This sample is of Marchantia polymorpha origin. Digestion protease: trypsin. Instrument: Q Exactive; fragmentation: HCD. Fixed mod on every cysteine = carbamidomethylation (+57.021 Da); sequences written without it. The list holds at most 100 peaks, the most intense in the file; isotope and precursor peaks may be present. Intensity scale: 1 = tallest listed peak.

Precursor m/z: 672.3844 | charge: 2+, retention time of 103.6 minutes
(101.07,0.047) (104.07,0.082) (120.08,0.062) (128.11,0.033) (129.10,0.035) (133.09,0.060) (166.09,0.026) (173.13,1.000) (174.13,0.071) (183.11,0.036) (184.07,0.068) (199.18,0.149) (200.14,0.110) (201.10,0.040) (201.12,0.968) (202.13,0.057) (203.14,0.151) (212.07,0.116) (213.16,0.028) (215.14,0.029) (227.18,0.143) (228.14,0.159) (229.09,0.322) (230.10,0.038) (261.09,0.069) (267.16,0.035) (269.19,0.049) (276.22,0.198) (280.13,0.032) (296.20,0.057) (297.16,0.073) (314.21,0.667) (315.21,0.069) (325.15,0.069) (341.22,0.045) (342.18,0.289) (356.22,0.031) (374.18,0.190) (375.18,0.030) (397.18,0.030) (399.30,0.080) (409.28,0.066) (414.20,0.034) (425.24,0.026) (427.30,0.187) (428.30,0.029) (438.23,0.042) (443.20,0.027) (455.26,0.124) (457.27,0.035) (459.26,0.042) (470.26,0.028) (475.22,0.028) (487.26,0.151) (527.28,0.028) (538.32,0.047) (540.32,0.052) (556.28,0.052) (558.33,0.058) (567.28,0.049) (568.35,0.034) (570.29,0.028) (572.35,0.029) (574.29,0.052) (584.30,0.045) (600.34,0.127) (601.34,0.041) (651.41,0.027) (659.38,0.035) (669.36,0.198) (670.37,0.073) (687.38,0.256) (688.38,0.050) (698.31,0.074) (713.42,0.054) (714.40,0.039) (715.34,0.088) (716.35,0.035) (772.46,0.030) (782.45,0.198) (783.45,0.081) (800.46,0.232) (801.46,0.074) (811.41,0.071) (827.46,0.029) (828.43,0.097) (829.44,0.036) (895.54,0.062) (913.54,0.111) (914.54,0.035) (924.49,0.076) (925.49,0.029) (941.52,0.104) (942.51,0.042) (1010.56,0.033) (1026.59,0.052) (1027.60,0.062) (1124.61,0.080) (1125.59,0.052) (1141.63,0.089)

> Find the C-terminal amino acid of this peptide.
A = alanine.

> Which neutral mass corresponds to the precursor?
A neutral mass of 1342.754 Da follows from (m/z − 1.00728) × 2.

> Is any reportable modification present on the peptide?
No reportable modification.

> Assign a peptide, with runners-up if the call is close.
TVLIMELINNIA (99%)

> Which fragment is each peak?
173.13 a2, 174.13 a2 M+1, 183.11 b2-H2O, 199.18 int LI-CO, 200.14 int IN-CO, 201.10 int NN-CO, 201.12 b2, 202.13 b2 M+1, 203.14 y2, 213.16 int VL, 227.18 int LI, 228.14 int IN, 229.09 int NN, 230.10 int NN M+1, 261.09 int ME, 296.20 b3-H2O, 314.21 b3, 315.21 b3 M+1, 341.22 int LIN, 342.18 int INN, 356.22 int ELI, 374.18 int IME, 375.18 int IME M+1, 399.30 a4, 409.28 b4-H2O, 414.20 y4-NH3, 427.30 b4, 428.30 b4 M+1, 455.26 int LINN, 470.26 int ELIN, 487.26 int LIME, 527.28 y5-NH3, 540.32 b5-H2O, 558.33 b5, 669.36 b6-H2O, 670.37 b6-H2O M+1, 687.38 b6, 688.38 b6 M+1, 772.46 a7, 782.45 b7-H2O, 783.45 b7-H2O M+1, 800.46 b7, 801.46 b7 M+1, 895.54 b8-H2O, 913.54 b8, 1010.56 b9-NH3, 1027.60 b9, 1124.61 b10-NH3, 1141.63 b10

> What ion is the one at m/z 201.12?
The ion b2 gives the peak at m/z 201.12; it corresponds to the first 2 residues (TV), charge 1+.